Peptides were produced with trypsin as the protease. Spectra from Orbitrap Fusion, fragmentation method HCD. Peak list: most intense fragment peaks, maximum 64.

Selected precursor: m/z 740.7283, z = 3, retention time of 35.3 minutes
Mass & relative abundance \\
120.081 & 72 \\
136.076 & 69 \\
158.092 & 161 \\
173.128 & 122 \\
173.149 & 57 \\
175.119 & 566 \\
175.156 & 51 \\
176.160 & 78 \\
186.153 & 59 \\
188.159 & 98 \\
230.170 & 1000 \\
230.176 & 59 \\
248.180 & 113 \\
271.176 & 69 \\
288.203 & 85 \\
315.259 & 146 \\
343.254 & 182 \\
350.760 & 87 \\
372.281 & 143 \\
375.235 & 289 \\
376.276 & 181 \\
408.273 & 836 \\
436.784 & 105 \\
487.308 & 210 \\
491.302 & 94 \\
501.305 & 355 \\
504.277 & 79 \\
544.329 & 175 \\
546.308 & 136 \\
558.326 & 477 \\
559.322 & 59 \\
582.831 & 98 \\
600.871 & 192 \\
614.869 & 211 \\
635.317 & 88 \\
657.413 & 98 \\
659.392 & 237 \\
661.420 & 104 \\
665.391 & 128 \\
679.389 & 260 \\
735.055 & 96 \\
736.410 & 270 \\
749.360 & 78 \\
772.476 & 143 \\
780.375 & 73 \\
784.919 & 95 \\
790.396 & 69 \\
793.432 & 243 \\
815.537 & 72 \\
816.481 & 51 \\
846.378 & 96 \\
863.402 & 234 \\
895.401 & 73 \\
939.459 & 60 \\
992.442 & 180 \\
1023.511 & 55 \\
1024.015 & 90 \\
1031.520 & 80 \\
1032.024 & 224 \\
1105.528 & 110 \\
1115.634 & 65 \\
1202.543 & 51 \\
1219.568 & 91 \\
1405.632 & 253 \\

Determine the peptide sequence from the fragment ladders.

The precursor appears at m/z 740.7283 with charge 3+; its neutral mass is 2219.163 Da.

y series from the C-terminal end, starting value H2O + H+ (19.018):
y1 175.119: +156.101 = R
y2 288.203: +113.084 = L/I
y3 375.235: +87.032 = S
y4 504.277: +129.042 = E
y5 635.317: +131.040 = M
y6 749.360: +114.043 = N
y7 863.402: +114.042 = N
y8 992.442: +129.040 = E
y9 1105.528: +113.086 = L/I
y10 1219.568: +114.040 = N
y(n) 1405.632: +186.064 = a gap consistent with W, or A + D, or E + G
MH+ - last y ion: 814.54 = a stretch that the mass alone does not identify

b series (read from the N-terminus; start 1.007, a proton):
b1 343.254: +342.247 = L/I with the terminal +229.16
b3 815.537: +472.283 = a gap consistent with D + K(+229.16)

Putting the steps together: (tmt)-L<gap 472.283><gap 186.064>NLENNMESLR. This is not a full sequence. I and L are not distinguished.

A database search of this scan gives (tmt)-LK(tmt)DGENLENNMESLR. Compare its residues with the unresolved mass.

The gap of 472.283 is K(tmt)D, calculated 472.285.
The gap of 186.064 is GE, calculated 186.064.
Calculated mass 2219.162 Da; observed 2219.163 Da.

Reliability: firm
Assignments: cleaved tag (230.170) | b3 2+ (408.273) | y1 (175.119) | b6 2+ (558.326) | b5 2+ (501.305) | y3 (375.235) | b9 2+ (736.410) | b8 2+ (679.389) | y12 (1405.632) | b10 2+ (793.432) | y7 (863.402) | b7 2+ (614.869) | b1 (343.254) | y8 (992.442) | y1-NH3 (158.092) | a1 (315.259) | y9 (1105.528) | b4 2+ (436.784) | precursor-NH3 3+ (735.055) | y7-NH3 (846.378) | b10-NH3 2+ (784.919) | y10 (1219.568) | y5 (635.317) | b2 2+ (350.760) | y2 (288.203) | y4 (504.277) | y6 (749.360) | b3 (815.537) | y2-NH3 (271.176) | y14 2+ (939.459) | y10-NH3 (1202.543)